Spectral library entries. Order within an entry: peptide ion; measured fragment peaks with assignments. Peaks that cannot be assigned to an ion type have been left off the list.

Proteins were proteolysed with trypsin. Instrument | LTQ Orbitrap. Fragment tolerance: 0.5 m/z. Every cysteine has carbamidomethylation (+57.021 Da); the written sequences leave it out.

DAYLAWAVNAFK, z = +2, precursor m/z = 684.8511
294.30[23.0] (y2); 350.15[16.0] (b3); 365.36[22.0] (y3); 463.26[34.5] (b4); 479.24[86.5] (y4)
480.20[17.2] (y4 isotope); 506.15[7.8] (a5); 534.28[84.7] (b5); 535.34[25.7] (b5 isotope); 578.43[53.9] (y5)
579.43[15.1] (y5 isotope); 649.36[52.1] (y6); 650.54[23.2] (y6 isotope); 702.34[44.5] (b6-H2O); 703.34[18.5] (b6-H2O isotope)
720.22[43.2] (b6); 721.40[25.7] (b6 isotope); 791.32[56.1] (b7); 792.41[13.8] (b7 isotope); 818.42[18.3] (y7-NH3)
819.41[9.4] (y7-NH3 isotope); 835.41[72.3] (y7); 890.20[100.0] (b8); 891.28[44.3] (b8 isotope); 906.42[42.9] (y8)
1004.26[33.2] (b9); 1005.34[21.2] (b9 isotope); 1019.41[18.7] (y9); 1075.39[31.8] (b10); 1222.42[54.3] (b11)
1223.45[30.7] (b11 isotope)
How sure: confident